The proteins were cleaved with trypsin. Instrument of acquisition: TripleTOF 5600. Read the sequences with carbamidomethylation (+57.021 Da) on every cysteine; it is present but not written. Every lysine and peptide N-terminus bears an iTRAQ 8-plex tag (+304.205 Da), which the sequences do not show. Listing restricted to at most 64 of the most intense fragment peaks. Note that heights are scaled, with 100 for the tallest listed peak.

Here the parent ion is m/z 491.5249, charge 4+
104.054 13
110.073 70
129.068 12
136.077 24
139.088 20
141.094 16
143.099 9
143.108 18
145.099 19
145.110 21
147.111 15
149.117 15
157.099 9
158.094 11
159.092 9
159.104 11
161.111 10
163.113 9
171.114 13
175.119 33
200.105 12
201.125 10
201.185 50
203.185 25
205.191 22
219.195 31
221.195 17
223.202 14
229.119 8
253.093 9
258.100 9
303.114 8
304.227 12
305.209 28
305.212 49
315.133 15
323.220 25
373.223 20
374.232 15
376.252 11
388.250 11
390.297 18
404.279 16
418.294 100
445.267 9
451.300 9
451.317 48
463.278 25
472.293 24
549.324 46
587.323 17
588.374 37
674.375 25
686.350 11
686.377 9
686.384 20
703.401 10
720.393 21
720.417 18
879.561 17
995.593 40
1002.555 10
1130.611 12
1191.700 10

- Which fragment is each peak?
  451.317: y1 +K | 588.374: y2 +H | 703.401: y3 +D | 1002.555: y6 +ADI | 1130.611: y8 +GA | 418.294: b1 +I | 720.393: b4 +MGN | 686.377: y3-17 | 390.297: a1 | 104.054: imm. M | 110.073: imm. H | 305.212: intact tag

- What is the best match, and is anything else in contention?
  IMGNLGAADIDHK (high)